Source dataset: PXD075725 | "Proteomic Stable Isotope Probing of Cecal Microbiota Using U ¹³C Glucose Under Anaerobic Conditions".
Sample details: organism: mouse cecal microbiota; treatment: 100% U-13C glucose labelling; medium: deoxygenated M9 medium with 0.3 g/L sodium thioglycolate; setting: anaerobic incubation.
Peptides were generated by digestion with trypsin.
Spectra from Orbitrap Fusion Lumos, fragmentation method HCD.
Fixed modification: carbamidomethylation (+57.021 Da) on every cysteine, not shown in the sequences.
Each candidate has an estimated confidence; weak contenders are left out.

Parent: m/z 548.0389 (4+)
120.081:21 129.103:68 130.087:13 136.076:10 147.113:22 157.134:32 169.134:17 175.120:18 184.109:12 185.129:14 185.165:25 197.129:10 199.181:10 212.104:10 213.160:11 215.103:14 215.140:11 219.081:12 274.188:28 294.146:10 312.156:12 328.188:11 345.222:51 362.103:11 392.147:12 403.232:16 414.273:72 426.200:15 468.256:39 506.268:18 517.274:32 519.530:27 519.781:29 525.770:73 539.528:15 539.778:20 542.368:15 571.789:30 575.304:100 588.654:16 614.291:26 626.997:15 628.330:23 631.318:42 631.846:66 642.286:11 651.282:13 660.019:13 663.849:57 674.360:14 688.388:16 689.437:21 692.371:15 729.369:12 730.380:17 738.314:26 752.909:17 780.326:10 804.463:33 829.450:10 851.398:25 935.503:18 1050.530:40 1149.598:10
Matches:
* NPVDMKEILVDMDFKPGIK (confidence 0.99)
Formula: C98H161N23O29S2
Monoisotopic mass: 2188.1272 Da
Precursor error: -0.3 ppm
Explained intensity: 63%
Bond coverage: 15 of 18
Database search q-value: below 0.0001
Stretches of unproven order: M5-K6, P16-I18
Fragment assignments:
147.11	y1
414.27	y4
542.37	y5
689.44	y6
345.22	y6²⁺
804.46	y7
935.50	y8
468.26	y8²⁺
1050.53	y9
525.77	y9²⁺
1149.60	y10
575.30	y10²⁺
631.85	y11²⁺
688.39	y12²⁺
752.91	y13²⁺
588.65	y15³⁺
627.00	y16³⁺
660.02	y17³⁺
692.37	y18³⁺
519.53	y18⁴⁺
212.10	b2
426.20	b4
129.10	y1-H2O
130.09	y1-NH3
294.15	b3-NH3
184.11	a2
169.13	int(PV-CO)
185.17	int(LV-CO)
197.13	int(PV)
213.16	int(LV)
215.10	int(VD)
312.16	int(PVD)
328.19	int(LVD)
362.10	int(DMD)
120.08	F immonium
519.78	y18⁴⁺ 13C